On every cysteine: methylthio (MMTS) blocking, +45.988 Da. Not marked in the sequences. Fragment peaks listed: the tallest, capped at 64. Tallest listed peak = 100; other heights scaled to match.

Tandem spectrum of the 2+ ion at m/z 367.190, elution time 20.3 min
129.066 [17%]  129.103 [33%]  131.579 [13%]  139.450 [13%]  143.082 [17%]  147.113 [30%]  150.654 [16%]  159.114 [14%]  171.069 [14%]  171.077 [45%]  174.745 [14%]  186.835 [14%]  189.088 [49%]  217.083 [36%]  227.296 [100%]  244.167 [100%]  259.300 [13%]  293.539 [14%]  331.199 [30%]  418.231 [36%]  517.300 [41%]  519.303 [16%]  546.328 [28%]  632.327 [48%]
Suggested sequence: TDVSSPK
Estimated probability: 0.99
Modified residues: none | Elemental formula: C30H52N8O13 | Calculated monoisotopic mass: 732.3654 Da | Cleavages seen: 6 of 6 | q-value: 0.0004
Assignments:
129.10	y1-H2O+
147.11	y1+
189.09	a2+
217.08	b2+
244.17	y2+
331.20	y3+
418.23	y4+
517.30	y5+
632.33	y6+

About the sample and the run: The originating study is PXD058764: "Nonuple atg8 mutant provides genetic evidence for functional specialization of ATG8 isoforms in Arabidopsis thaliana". Species: Arabidopsis thaliana. The sample: strain: Col-0; material: seedlings, 7-day-old; extract: streptavidin pull-down of biotinylated proteins, on-bead trypsin digest. Protein cleavage by trypsin. Mass spectrometer: Orbitrap Exploris 480. Fragmentation method: HCD.